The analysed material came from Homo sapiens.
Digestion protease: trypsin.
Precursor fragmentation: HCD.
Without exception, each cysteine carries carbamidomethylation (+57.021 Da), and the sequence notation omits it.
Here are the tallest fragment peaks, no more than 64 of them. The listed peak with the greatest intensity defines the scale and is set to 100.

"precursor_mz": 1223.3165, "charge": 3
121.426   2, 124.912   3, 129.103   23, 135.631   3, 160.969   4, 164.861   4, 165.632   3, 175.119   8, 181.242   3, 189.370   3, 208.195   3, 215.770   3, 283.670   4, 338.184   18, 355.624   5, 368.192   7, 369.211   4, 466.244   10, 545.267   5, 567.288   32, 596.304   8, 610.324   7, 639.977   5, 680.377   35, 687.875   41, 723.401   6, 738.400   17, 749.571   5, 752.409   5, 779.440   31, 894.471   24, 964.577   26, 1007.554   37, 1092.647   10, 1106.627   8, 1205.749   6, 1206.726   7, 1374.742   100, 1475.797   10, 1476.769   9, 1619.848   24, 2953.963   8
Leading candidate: LKPADINVIGALGDSLTAGNGAGSTPGNVLDVLTQYR
How sure: fairly confident
Source protein: Phospholipase B1, membrane-associated (PLB1, Q6P1J6) | Protein's organism: Homo sapiens | Measured neutral mass: 3666.928 Da
What each peak is:
121.426   2 unassigned, 124.912   3 unassigned, 129.103   23 unassigned, 135.631   3 unassigned, 160.969   4 unassigned, 164.861   4 unassigned, 165.632   3 unassigned, 175.119   8 y1, 181.242   3 unassigned, 189.370   3 unassigned, 208.195   3 unassigned, 215.770   3 unassigned, 283.670   4 unassigned, 338.184   18 y2, 355.624   5 unassigned, 368.192   7 internal PGNV, 369.211   4 unassigned, 466.244   10 y3, 545.267   5 unassigned, 567.288   32 y4, 596.304   8 internal PGNVLD, 610.324   7 internal PADINV, 639.977   5 unassigned, 680.377   35 y5, 687.875   41 y12^2, 723.401   6 unassigned, 738.400   17 y13^2, 749.571   5 unassigned, 752.409   5 unassigned, 779.440   31 y6, 894.471   24 y7, 964.577   26 b9, 1007.554   37 y8, 1092.647   10 b11, 1106.627   8 y9, 1205.749   6 unassigned, 1206.726   7 unassigned, 1374.742   100 y12, 1475.797   10 y13, 1476.769   9 unassigned, 1619.848   24 y15, 2953.963   8 unassigned